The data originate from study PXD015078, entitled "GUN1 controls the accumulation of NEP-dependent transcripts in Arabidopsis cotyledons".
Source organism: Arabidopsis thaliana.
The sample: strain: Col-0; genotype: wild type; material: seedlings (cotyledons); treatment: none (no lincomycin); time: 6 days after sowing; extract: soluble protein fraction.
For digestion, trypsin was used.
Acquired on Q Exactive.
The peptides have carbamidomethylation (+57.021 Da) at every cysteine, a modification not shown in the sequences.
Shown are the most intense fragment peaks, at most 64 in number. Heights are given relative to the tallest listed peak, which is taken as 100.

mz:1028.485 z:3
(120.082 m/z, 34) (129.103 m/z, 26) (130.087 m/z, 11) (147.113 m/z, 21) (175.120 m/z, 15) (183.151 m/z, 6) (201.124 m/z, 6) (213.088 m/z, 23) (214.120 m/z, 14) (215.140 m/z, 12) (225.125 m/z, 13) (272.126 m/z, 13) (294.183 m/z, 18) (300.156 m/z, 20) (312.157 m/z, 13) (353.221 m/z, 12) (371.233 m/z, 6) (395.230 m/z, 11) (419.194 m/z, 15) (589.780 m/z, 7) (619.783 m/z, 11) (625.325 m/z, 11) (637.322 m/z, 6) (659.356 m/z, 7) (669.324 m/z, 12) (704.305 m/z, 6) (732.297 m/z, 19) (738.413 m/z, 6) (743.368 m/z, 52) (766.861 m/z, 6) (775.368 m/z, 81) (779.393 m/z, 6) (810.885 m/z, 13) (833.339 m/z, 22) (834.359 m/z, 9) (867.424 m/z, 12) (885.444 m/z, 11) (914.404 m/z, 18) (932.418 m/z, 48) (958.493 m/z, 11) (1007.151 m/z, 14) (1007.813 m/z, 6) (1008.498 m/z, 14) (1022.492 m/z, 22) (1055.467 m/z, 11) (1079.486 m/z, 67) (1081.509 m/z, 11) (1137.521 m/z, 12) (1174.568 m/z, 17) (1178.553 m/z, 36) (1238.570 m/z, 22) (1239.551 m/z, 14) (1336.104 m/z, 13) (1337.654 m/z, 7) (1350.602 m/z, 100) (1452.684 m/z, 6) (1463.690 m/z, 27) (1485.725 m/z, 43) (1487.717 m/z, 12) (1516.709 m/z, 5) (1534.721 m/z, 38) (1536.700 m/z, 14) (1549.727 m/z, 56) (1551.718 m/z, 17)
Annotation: 120.082 Imm-F, 129.103 y1-H2O, 130.087 y1-NH3, 147.113 y1, 201.124 internal-TV, 213.088 internal-PD, 215.140 internal-LT, 272.126 internal-VGD, 294.183 y2, 300.156 internal-DLA, 312.157 internal-PDV, 395.230 y3, 419.194 internal-FVGD, 589.780 b11^2, 619.783 y10^2, 625.325 y5, 669.324 y11^2, 704.305 a7, 732.297 b7, 738.413 y6, 743.368 y13-CH4SO^2, 766.861 y13-NH3^2, 775.368 y13^2, 810.885 y14^2, 833.339 b8, 867.424 y15^2, 885.444 y7, 914.404 b9-H2O, 932.418 b9, 1007.151 p-CH4SO^3, 1022.492 y8, 1079.486 b10, 1137.521 y9, 1178.553 b11, 1238.570 y10, 1336.104 b25-H2O^2, 1337.654 y11, 1350.602 b13, 1452.684 y12, 1463.690 b14, 1485.725 y13-CH4SO, 1516.709 b15-H2O, 1534.721 b15, 1549.727 y13
Sequences that fit:
#1 (pyro)-QAEGPEHTVFVGDLAPDVTDHM(ox)LTETFK, very high, 99%
Monoisotopic mass: 3082.4230 Da
Share of listed intensity explained: 82%
Cleavages seen: 19 of 27
Observed mass: 3082.433 Da
Order not fixed by the main ion series: Q1-H7, G12-D13, T24-E25